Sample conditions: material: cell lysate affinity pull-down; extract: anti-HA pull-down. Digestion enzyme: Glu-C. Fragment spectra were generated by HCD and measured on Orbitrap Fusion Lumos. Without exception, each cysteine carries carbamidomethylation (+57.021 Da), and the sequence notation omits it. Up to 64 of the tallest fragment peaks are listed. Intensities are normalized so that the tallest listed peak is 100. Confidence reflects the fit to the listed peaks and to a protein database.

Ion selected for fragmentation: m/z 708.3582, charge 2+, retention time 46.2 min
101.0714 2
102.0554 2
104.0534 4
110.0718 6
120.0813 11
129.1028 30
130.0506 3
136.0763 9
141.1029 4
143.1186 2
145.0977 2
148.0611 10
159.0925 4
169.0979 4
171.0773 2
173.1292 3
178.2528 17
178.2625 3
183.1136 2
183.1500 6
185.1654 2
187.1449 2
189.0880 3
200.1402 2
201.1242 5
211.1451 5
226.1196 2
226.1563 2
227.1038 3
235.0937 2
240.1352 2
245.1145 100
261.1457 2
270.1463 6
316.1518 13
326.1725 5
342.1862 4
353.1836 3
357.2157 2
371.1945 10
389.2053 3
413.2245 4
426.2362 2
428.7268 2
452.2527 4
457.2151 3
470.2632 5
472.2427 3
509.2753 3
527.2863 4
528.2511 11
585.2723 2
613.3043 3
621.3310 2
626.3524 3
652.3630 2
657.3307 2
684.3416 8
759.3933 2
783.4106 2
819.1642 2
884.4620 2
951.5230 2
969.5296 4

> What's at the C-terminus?
Glutamate [E].

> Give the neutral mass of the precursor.
1414.702 Da, calculated as (m/z − 1.00728) × 2.

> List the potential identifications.
TSVTVGVDPLMAPE
Conf.: 0.99
Runners-up: nothing close

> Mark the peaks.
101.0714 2 unassigned
102.0554 2 Imm-E
104.0534 4 Imm-M
110.0718 6 unassigned
120.0813 11 unassigned
129.1028 30 unassigned
130.0506 3 y1-H2O+
136.0763 9 unassigned
141.1029 4 int AP-CO
143.1186 2 unassigned
145.0977 2 unassigned
148.0611 10 y1+
159.0925 4 unassigned
169.0979 4 int AP
171.0773 2 b2-H2O+
173.1292 3 int VT-CO
178.2528 17 unassigned
178.2625 3 unassigned
183.1136 2 int VT-H2O
183.1500 6 int PL-CO
185.1654 2 unassigned
187.1449 2 unassigned
189.0880 3 b2+
200.1402 2 unassigned
201.1242 5 int VT
211.1451 5 int PL
226.1196 2 unassigned
226.1563 2 unassigned
227.1038 3 y2-H2O+
235.0937 2 unassigned
240.1352 2 unassigned
245.1145 100 y2+
261.1457 2 unassigned
270.1463 6 b3-H2O+
316.1518 13 y3+
326.1725 5 int DPL
342.1862 4 int PLM
353.1836 3 unassigned
357.2157 2 int VTVG
371.1945 10 b4-H2O+
389.2053 3 b4+
413.2245 4 int PLMA
426.2362 2 unassigned
428.7268 2 unassigned
452.2527 4 unassigned
457.2151 3 int DPLM
470.2632 5 b5-H2O+
472.2427 3 unassigned
509.2753 3 unassigned
527.2863 4 b6-H2O+
528.2511 11 unassigned
585.2723 2 unassigned
613.3043 3 unassigned
621.3310 2 unassigned
626.3524 3 b7-H2O+
652.3630 2 unassigned
657.3307 2 y6+
684.3416 8 unassigned
759.3933 2 b8+
783.4106 2 unassigned
819.1642 2 unassigned
884.4620 2 unassigned
951.5230 2 b10-H2O+
969.5296 4 b10+

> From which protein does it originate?
Protein SON (SON, P18583), residues 699 to 712.